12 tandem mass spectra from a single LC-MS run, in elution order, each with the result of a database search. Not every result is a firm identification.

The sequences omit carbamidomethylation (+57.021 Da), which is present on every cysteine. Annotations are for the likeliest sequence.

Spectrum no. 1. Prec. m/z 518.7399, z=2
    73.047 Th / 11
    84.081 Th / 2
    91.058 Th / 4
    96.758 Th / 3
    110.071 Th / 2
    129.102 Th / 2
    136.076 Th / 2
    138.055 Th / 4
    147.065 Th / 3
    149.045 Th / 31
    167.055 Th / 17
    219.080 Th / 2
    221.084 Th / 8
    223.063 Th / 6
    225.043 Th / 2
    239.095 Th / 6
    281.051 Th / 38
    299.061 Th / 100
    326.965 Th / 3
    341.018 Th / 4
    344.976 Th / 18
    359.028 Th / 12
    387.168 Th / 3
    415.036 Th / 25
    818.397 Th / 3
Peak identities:
- 219.080: b2
- 818.397: y8
First choice: AM[Oxidation]AAEAEATR
Chance of being right: 60%

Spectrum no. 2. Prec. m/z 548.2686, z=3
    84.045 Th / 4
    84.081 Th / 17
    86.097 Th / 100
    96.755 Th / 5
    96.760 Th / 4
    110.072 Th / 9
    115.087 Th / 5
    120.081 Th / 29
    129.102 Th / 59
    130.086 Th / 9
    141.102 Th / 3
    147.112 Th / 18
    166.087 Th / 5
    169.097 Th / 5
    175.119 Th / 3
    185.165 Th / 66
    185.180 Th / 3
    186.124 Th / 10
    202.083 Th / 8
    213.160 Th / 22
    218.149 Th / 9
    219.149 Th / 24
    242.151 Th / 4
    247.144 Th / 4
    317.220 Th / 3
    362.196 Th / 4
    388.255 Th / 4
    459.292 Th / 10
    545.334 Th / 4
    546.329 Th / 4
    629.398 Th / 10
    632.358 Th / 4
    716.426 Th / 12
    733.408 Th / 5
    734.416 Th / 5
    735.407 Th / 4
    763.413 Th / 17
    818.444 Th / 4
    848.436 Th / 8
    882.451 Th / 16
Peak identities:
- 84.045: Imm-E-H2O
- 84.081: Imm-K-NH3
- 86.097: Imm-L/I
- 110.072: Imm-H
- 129.102: y1-H2O
- 130.086: y1-NH3
- 147.112: y1
- 202.083: b2
- 218.149: y2
- 242.151: internal-GLA
- 317.220: y3
- 388.255: y4
- 459.292: y5
- 629.398: y7
- 716.426: y8
First choice: SNM[Oxidation]GHSEPASGLAAVAK
Chance of being right: 99%
Modifications: oxidation on M3
Bonds covered: 8 of 16

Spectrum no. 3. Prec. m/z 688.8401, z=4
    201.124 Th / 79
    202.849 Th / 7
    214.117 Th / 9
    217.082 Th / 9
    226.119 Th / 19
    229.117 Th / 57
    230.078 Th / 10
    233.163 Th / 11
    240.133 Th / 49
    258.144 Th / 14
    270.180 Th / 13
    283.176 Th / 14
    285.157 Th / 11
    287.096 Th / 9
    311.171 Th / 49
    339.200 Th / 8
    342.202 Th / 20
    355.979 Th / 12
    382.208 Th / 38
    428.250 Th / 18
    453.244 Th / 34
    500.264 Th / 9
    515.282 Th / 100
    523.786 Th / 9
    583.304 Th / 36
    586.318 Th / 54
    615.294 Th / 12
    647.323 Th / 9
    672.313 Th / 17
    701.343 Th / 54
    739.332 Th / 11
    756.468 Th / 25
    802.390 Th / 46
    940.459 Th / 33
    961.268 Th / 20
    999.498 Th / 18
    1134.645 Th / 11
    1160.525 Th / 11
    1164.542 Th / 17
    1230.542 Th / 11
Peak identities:
- 201.124: a2
- 214.117: internal-NV
- 217.082: internal-TD
- 229.117: b2
- 230.078: internal-GGD
- 240.133: internal-AAP
- 258.144: y5 2+
- 285.157: internal-AAAA
- 287.096: internal-GGGD
- 311.171: internal-AAAP
- 342.202: b3
- 382.208: internal-PAAAA
- 428.250: internal-ITNV
- 453.244: internal-PAAAAA
- 515.282: y5
- 586.318: y6
- 701.343: y7
- 802.390: y8
- 999.498: b11
- 1230.542: y14
First choice: DLITNVGSGAAAAPAAAAAGGGDATDAPAAEK
Chance of being right: 90%
Modifications: none
Bonds covered: 8 of 31

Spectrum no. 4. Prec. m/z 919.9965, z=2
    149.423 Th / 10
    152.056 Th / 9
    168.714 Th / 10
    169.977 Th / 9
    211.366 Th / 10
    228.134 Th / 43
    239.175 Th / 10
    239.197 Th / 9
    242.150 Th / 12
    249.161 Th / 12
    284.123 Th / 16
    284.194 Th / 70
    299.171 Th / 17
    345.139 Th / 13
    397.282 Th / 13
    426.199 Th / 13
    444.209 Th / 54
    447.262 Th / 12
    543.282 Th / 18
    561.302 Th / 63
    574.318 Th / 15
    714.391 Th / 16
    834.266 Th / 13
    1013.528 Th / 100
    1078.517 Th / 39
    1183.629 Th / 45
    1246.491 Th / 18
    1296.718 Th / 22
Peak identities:
- 228.134: internal-NI
- 242.150: internal-AAV
- 284.123: b3-H2O
- 345.139: internal-SDAA
- 426.199: b5-H2O
- 444.209: b5
- 543.282: b6
- 574.318: y6
- 1013.528: y10
- 1183.629: y12
- 1296.718: y13
First choice: VSDAAVIGIPNIDGGELAK
Chance of being right: 90%
Modifications: none
Bonds covered: 5 of 18

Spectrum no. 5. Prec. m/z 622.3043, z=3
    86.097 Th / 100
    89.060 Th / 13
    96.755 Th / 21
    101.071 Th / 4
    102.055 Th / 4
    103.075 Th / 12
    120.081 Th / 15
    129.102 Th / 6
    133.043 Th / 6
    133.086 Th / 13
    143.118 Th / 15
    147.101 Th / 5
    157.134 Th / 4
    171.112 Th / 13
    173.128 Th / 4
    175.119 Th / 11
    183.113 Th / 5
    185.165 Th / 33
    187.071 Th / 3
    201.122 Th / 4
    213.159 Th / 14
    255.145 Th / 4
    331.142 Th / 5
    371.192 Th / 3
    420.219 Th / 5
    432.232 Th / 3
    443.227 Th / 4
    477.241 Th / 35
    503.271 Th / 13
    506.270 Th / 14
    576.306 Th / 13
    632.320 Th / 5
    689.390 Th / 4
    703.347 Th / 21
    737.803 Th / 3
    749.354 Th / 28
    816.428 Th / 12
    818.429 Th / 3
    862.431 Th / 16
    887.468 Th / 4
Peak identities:
- 86.097: Imm-L/I
- 102.055: Imm-E
- 133.043: Imm-C(cam)
- 143.118: a2
- 171.112: b2
- 173.128: internal-LS-CO
- 175.119: y1
- 183.113: internal-LS-H2O
- 201.122: internal-LS
- 331.142: b3
- 432.232: y3
- 503.271: y4
- 632.320: y5
- 703.347: y6
- 816.428: y7
- 887.468: y8
First choice: AVCMLSNTTAIAEAWAR
Chance of being right: 99%
Modifications: only the fixed ones
Bonds covered: 9 of 16

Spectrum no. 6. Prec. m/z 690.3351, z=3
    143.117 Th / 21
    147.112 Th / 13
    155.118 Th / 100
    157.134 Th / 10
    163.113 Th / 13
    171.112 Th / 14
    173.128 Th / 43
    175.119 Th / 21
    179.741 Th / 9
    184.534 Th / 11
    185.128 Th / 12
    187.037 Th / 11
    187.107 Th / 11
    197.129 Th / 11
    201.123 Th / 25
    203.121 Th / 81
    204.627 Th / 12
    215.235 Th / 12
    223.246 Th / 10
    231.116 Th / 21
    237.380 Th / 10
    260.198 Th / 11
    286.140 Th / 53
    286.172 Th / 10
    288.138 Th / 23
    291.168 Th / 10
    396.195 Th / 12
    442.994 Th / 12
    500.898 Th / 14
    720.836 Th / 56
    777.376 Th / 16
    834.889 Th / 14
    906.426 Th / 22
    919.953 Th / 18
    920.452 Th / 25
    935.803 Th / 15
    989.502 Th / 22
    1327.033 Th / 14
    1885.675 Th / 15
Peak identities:
- 147.112: y1
- 187.107: y2-NH3
- 203.121: a2
- 231.116: b2
- 286.140: internal-GLD
- 288.138: b3
- 291.168: y3
- 720.836: y14 2+
- 777.376: y15 2+
- 834.889: y16 2+
- 919.953: y18 2+
- 920.452: y18 2+ 13C
First choice: VMGLDLPDGGHLTHGFMSGK
Chance of being right: 90%
Modifications: none
Bonds covered: 7 of 19

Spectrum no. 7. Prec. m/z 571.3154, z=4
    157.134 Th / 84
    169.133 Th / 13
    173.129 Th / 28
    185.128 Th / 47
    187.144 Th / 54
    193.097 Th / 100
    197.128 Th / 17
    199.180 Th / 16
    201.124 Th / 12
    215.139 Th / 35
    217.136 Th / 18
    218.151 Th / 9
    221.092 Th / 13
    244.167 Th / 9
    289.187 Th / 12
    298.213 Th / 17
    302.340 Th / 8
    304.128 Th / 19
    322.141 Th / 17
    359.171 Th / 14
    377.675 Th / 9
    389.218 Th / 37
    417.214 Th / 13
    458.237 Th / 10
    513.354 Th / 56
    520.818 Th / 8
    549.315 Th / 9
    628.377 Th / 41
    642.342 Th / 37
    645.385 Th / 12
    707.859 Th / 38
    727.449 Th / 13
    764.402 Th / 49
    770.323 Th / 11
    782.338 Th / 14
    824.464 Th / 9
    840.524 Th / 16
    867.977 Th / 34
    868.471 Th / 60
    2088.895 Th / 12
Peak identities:
- 193.097: a2
- 221.092: b2
- 244.167: y2
- 304.128: b3-H2O
- 322.141: b3
- 417.214: b4-H2O
- 513.354: y4
- 628.377: y5
- 727.449: y6
- 824.464: y15 2+
- 840.524: y7
- 867.977: y16 2+
First choice: GYTLISGGTDNHLILVDLRPK
Chance of being right: 90%
Modifications: none
Bonds covered: 9 of 20

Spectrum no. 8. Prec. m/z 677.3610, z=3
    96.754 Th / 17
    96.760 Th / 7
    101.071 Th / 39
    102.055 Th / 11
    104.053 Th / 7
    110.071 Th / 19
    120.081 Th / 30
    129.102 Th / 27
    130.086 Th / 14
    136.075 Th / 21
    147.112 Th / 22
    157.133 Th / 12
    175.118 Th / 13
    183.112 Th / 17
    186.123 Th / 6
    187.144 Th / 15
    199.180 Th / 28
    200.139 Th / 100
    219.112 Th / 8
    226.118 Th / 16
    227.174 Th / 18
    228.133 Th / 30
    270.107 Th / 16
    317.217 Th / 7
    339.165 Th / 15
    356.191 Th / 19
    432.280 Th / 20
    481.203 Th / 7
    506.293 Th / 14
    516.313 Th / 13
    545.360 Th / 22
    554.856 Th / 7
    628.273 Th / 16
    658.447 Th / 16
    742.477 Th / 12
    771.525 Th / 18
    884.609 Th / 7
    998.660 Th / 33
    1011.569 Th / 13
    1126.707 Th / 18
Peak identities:
- 101.071: Imm-Q
- 102.055: Imm-E
- 104.053: Imm-M
- 129.102: y1-H2O
- 130.086: y1-NH3
- 147.112: y1
- 186.123: y2-H2O
- 199.180: a2
- 227.174: b2
- 317.217: y3
- 506.293: y10 2+
- 1011.569: y10
First choice: LLEMNLM[Oxidation]SAPQVADAILGK
Chance of being right: 35%
Lower-ranked matches: LLEM[Oxidation]NLMSAPQVADAILGK, 25%
Likely co-fragmented peptide: NLQNLLILTAIK, 2+, precursor 677.43. Ions: b2 228.133, b3 356.191, y4 432.280, y5 545.360, y6 658.447, y7 771.525, y8 884.609, y9 998.660, y10 1126.707

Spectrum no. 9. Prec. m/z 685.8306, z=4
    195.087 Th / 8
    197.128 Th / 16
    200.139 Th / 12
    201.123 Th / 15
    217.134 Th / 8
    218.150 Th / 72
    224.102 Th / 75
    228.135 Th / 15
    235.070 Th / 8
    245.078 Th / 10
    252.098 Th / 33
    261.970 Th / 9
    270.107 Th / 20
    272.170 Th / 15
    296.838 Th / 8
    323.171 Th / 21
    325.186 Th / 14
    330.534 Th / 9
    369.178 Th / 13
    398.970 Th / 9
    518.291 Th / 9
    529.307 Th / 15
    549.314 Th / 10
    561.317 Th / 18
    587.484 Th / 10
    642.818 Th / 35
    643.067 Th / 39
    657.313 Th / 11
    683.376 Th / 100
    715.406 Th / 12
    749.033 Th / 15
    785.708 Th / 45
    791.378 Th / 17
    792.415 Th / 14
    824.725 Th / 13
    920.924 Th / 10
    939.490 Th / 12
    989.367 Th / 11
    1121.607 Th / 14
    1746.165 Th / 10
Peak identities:
- 200.139: y2-H2O
- 201.123: y2-NH3
- 218.150: y2
- 252.098: b3-H2O
- 270.107: b3
- 325.186: internal-PVQ
- 369.178: b4
- 561.317: y5
- 642.818: y22 4+
- 643.067: y22 4+ 13C
- 683.376: y12 2+
- 791.378: y20 3+
- 1121.607: y10
First choice: DGPVQFEKDEDDPFGLDKFLTEAK
Chance of being right: 90%
Modifications: none
Bonds covered: 7 of 23

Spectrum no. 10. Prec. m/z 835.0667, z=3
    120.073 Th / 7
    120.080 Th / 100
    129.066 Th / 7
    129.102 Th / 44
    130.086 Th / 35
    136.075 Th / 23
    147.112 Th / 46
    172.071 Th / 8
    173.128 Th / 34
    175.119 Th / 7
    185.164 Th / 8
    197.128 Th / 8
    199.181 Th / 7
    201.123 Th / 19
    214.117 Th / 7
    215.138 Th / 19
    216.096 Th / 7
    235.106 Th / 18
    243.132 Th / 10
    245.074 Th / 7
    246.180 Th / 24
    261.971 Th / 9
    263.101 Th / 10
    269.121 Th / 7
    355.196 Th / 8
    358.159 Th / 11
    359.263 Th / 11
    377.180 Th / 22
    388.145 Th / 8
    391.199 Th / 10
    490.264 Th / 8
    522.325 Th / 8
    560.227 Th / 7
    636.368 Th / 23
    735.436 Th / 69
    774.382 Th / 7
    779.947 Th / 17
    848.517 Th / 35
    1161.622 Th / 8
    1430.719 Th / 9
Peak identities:
- 120.080: Imm-F
- 129.102: y1-H2O
- 130.086: y1-NH3
- 136.075: Imm-Y
- 147.112: y1
- 172.071: internal-NG
- 197.128: internal-TI-H2O
- 214.117: internal-VN
- 215.138: internal-TI
- 216.096: internal-TN
- 235.106: internal-DF-CO
- 245.074: internal-ED
- 246.180: y2
- 263.101: internal-DF
- 269.121: b3-H2O
- 359.263: y3
- 377.180: internal-VNY
- 388.145: internal-TNGD
- 490.264: internal-IVNY
- 522.325: y4
- 560.227: b6
- 636.368: y5
- 735.436: y6
- 848.517: y7
First choice: ATNGDTFLGGEDFDNTIVNYLVK
Chance of being right: 90%
Modifications: none
Bonds covered: 8 of 22

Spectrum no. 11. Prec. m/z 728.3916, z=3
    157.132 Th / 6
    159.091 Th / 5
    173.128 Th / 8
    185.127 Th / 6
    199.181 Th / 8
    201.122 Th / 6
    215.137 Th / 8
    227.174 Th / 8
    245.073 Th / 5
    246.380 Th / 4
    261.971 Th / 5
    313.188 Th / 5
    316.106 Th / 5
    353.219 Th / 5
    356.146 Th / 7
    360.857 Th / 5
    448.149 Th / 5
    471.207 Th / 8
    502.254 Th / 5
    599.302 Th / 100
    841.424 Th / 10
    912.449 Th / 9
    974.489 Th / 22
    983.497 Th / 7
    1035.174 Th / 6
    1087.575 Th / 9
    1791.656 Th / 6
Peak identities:
- 157.132: internal-AI-CO
- 185.127: internal-AI
- 199.181: internal-IL-CO
- 227.174: internal-IL
- 356.146: internal-PEE
- 502.254: y4
- 599.302: y5
- 841.424: y7
- 974.489: b9
- 983.497: y9
- 1087.575: b10
First choice: GLKNVFDEAILAALEPPEEK
Chance of being right: 90%
Modifications: none
Bonds covered: 6 of 19

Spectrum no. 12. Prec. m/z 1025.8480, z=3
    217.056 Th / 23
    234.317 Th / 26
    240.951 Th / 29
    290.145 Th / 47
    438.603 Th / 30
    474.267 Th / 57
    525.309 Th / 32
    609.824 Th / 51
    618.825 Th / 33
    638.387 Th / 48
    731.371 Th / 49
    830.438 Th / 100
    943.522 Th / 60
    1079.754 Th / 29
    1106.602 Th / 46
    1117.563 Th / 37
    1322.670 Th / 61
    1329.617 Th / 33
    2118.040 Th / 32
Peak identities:
- 290.145: y2
- 474.267: y4
- 525.309: b5
- 638.387: b6
- 731.371: y6
- 830.438: y7
- 943.522: y8
- 1106.602: y9
- 1322.670: y11
First choice: NPSLLLLDEATSALDAESEYLVQEAIDR
Chance of being right: 90%
Modifications: none
Bonds covered: 9 of 27

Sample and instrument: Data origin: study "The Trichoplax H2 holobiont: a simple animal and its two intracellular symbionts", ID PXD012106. The sample was taken from Trichoplax sp. H2. The sample: material: whole animals. The enzyme used for digestion was trypsin. Spectra from Q Exactive, fragmentation method HCD.